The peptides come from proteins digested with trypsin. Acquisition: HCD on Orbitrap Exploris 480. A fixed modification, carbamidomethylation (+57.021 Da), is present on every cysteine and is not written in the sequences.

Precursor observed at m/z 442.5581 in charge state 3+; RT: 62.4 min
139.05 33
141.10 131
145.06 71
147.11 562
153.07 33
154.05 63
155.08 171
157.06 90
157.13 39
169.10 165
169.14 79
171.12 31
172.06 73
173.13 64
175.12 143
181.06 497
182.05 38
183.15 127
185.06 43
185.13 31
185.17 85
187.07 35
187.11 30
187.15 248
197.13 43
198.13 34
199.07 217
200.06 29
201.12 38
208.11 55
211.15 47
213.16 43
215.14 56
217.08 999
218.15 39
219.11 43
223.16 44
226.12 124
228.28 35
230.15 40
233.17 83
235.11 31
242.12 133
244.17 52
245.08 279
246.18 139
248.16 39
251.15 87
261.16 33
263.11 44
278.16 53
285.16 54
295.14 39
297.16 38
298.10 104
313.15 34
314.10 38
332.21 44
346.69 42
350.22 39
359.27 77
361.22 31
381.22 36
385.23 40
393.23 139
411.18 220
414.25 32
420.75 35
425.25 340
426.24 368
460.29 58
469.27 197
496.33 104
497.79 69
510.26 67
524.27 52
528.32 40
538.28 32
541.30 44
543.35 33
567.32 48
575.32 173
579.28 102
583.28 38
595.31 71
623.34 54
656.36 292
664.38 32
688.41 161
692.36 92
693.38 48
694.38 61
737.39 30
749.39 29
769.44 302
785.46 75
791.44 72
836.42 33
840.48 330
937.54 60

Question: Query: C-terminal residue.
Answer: K, that is, lysine.

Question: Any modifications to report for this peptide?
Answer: Nope.

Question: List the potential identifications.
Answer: DESGPALCHLVK
Confidence: near certain, 99%
Close rivals: -

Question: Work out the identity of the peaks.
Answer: 147.11 is y1; 217.08 is a2; 226.12 is internal-GPA; 242.12 is internal-SGP; 245.08 is b2; 246.18 is y2; 314.10 is b3-18; 350.22 is internal-HLV; 359.27 is y3; 385.23 is y6^2+; 411.18 is internal-LCH; 420.75 is y7^2+; 469.27 is y8^2+; 496.33 is y4; 497.79 is y9^2+; 524.27 is internal-LCHL; 541.30 is y10^2+; 579.28 is internal-PALCH; 656.36 is y5; 692.36 is internal-PALCHL; 769.44 is y6; 840.48 is y7; 937.54 is y8

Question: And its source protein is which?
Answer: Gephyrin (BmGphn, A0A2Z6BY24), residues 21 to 32.

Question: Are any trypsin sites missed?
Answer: None were missed.

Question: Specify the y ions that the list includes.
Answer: y1, y2, y3, y4, y5, y6, y7, y8, y9 and y10.

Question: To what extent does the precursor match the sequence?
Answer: Error +6.0 ppm vs. calculated m/z 442.5555.